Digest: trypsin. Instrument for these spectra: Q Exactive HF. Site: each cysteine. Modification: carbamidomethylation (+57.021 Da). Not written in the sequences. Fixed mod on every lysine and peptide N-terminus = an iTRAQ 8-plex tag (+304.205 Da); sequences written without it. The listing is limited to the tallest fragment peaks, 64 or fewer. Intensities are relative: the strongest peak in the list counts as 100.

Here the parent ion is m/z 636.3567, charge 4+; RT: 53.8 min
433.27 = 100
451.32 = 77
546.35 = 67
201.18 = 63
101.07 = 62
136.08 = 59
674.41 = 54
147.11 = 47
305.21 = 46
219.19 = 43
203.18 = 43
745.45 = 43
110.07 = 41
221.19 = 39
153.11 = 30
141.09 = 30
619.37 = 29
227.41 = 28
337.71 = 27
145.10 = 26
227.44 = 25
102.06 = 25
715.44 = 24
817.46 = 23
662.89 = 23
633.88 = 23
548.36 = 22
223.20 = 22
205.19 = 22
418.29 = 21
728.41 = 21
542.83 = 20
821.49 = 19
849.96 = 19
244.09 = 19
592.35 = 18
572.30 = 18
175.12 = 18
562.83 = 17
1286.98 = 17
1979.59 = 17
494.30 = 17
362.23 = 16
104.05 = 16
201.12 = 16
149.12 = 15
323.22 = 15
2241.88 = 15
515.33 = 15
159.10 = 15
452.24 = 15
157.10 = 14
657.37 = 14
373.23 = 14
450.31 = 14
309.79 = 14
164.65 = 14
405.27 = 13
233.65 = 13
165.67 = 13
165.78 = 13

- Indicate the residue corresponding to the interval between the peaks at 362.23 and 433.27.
  The match is alanine (A): gap 71.04, residue mass 71.04.

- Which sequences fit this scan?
  GALQAVDQMSLFRPLCK (high)

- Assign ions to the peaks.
  m/z 451.32: y1
m/z 821.49: y4
m/z 562.83: y6++
m/z 619.37: y7++
m/z 662.89: y8++
m/z 728.41: y9++
m/z 849.96: y11++
m/z 362.23: b1
m/z 433.27: b2
m/z 546.35: b3
m/z 674.41: b4
m/z 745.45: b5
m/z 405.27: a2
m/z 101.07: imm Q
m/z 104.05: imm M
m/z 305.21: intact tag

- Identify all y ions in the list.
  y1, y4, y6, y7, y8, y9 and y11.

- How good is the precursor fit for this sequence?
  That is an error of -1.7 ppm, since the calculated m/z is 636.3578.

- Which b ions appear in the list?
  b1, b2, b3, b4 and b5.